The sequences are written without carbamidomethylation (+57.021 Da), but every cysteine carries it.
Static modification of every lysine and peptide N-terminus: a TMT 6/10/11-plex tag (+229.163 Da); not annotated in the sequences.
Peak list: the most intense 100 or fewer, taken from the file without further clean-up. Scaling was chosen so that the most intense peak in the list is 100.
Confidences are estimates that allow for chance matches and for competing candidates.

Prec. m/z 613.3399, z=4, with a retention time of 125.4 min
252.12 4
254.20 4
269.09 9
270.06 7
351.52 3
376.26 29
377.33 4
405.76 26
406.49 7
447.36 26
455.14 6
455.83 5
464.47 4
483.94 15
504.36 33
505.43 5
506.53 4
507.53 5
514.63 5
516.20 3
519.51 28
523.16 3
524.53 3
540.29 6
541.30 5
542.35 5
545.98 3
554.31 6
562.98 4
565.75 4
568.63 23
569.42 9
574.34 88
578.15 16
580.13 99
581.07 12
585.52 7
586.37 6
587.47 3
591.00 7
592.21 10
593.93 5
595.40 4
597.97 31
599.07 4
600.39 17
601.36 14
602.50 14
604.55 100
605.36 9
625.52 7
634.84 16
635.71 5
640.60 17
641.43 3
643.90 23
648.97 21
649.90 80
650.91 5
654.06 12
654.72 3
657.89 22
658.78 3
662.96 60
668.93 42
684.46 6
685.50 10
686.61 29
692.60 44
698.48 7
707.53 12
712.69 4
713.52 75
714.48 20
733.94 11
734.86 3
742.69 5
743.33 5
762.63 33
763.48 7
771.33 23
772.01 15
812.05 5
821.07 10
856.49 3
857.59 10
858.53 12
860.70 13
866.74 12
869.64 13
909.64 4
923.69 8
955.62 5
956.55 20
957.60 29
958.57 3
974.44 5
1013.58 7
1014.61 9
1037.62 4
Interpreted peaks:
  376.26 y1
  377.33 y1 13C
  447.36 y2
  504.36 y3
  505.43 y3 13C
  600.39 b4
  605.36 y4
  648.97 y10-18^2
  657.89 y10^2
  685.50 a5
  707.53 y11^2
  713.52 b5
  714.48 b5 13C
  762.63 b13^2
  771.33 y13^2
  821.07 y14^2
  856.49 y6
  857.59 b15-18^2
  866.74 b15^2
  869.64 y15^2
  909.64 b7
  923.69 b16^2
  1037.62 b9
Proposed peptides:
1) ISLGLPVGAVINCADNTGAK + a sodium ion in place of a proton (+21.982 Da) (site open) [very likely]
Protein's organism: Homo sapiens

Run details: This sample is of Homo sapiens origin. The sample: fraction: 2. Cleavage enzyme: trypsin. Fragmentation was carried out by CID, with Orbitrap Fusion Lumos as the instrument. Fragment masses are of low resolution, good to about 0.5 m/z.